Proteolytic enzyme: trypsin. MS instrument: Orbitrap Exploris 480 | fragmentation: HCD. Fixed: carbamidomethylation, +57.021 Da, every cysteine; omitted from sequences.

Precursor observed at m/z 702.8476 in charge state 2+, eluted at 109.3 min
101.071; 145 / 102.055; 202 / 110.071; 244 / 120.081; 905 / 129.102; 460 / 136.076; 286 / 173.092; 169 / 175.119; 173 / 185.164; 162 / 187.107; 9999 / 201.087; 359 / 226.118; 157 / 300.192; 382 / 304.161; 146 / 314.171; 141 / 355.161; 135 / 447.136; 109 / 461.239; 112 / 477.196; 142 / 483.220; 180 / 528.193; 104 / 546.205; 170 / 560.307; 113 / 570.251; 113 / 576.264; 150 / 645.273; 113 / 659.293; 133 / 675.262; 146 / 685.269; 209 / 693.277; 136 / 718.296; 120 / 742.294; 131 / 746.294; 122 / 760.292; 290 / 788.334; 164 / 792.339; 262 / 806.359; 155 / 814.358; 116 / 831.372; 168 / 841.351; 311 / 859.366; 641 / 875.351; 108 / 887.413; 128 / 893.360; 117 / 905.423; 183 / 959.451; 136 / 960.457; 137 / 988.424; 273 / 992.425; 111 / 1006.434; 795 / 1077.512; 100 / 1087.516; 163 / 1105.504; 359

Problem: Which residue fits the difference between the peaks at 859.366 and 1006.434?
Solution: The residue matching the gap of 147.068 is phenylalanine (F), residue mass 147.068.

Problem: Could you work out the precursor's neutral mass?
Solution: Multiplying (m/z − 1.00728) by 2 gives a neutral mass of 1403.681 Da.

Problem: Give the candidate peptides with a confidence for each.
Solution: AELSEDDVFVIPA, probability 0.99

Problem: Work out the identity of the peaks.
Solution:
- y2 +PA, 187.107
- y3 +I, 300.192
- b2 +AE, 201.087
- b3 +L, 314.171
- b6 +SED, 645.273
- b7 +D, 760.292
- b8 +V, 859.366
- b9 +F, 1006.434
- b10 +V, 1105.504
- b7-H2O, 742.294
- b8-H2O, 841.351
- b9-H2O, 988.424
- a2, 173.092
- a8, 831.372
- a10, 1077.512
- internal SEDD, 447.136
- internal DVFV, 461.239
- internal DDVF, 477.196
- Imm-E, 102.055
- Imm-F, 120.081

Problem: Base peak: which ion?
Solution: The peak at m/z 187.107 comes from y2, that is, the last 2 residues (PA), charge 1+.

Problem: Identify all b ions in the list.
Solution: b2, b3, b6, b7, b8, b9 and b10.